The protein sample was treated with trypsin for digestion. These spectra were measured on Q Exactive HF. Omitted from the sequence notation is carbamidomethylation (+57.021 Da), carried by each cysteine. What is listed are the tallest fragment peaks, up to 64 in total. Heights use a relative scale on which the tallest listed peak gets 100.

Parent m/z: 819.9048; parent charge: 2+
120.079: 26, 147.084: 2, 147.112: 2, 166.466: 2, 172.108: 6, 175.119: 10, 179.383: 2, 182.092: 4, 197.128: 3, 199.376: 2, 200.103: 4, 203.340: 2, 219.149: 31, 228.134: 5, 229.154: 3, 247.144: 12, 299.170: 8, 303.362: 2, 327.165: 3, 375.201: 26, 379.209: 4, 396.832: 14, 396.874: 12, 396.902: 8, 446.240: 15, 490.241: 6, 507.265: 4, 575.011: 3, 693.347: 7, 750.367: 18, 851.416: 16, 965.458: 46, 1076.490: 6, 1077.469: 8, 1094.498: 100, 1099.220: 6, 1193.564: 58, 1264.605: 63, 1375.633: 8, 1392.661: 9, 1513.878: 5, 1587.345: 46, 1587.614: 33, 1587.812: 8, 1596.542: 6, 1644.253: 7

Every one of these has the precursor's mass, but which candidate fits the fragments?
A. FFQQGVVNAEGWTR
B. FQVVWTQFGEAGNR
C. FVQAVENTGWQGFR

Final answer: C, FVQAVENTGWQGFR. b and y ion matches: 1 for A, 5 for B and 14 for C.

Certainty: 0.99
Fragment ions:
y9 1094.498
y11 1264.605
y10 1193.564
y8 965.458
a2 219.149
b3 375.201
immonium F 120.079
y6 750.367
y7 851.416
b4 446.240
b2 247.144
y1 175.119
y12 1392.661
internal-VQA 299.170
y9-NH3 1077.469
y12-NH3 1375.633
y5 693.347
y9-H2O 1076.490
y4-NH3 490.241
internal-QA-CO 172.108
internal-VQ 228.134
y4 507.265
y3 379.209
internal-QA 200.103